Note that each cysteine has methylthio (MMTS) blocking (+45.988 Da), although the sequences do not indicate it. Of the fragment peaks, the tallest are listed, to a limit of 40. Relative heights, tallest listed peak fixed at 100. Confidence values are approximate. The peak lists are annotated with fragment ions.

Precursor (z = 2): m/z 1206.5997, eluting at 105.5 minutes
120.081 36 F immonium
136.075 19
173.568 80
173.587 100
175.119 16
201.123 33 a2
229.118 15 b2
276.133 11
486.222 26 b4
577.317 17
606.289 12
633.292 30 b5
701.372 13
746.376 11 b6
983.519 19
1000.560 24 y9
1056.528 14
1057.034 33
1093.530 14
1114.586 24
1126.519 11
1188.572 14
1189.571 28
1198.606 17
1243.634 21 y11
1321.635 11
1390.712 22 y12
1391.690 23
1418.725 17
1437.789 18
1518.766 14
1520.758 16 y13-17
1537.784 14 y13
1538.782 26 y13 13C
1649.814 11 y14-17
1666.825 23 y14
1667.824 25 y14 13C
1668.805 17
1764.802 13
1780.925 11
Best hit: DIEQFIEFFENPAFRPDGLK (0.90)
PTMs: none
Chemical formula: C113H162N26O33
Theoretical neutral mass: 2411.1798 Da
Error: +2.1 ppm
Matched intensity: 37%
Taxon: Mus musculus
Observed mass: 2411.185 Da

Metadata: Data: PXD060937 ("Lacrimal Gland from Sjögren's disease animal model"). Organism: Mus musculus. Lacrimal glands lysed in 8 M urea buffer, sonicated; 200 µg protein digested with trypsin/Lys-C on S-Trap; nanoLC (C18, 120 min gradient) on Orbitrap Fusion, DDA top-20 HCD, label-free quantitation. The peptides result from digestion with trypsin. Instrument = Orbitrap Fusion ETD; fragmentation = HCD.